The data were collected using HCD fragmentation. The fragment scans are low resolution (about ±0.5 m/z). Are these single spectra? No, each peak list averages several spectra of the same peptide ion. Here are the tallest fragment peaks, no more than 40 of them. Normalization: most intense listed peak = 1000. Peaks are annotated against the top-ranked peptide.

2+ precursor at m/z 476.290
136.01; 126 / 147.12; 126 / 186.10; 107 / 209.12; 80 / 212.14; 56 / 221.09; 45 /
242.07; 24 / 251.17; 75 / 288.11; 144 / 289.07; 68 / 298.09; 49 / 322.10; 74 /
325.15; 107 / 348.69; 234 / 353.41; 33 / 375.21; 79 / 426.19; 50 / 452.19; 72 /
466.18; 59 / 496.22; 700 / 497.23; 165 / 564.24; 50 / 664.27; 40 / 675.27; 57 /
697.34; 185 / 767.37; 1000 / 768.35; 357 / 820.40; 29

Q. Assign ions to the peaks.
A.
288.11,y2
496.22,y4
348.69,y6++
767.37,y7
664.27,b7
375.21,y7-H2O++
820.40,y8-H2O
325.15,b4-H2O
497.23,y4 isotope
768.35,y7 isotope

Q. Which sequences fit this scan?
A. LAASIAHLR [98%]

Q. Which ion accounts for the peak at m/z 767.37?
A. m/z 767.37 = y7; the last 7 residues (ASIAHLR), charge 1+.

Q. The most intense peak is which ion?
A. m/z 767.37, ion y7, the last 7 residues (ASIAHLR), charge 1+.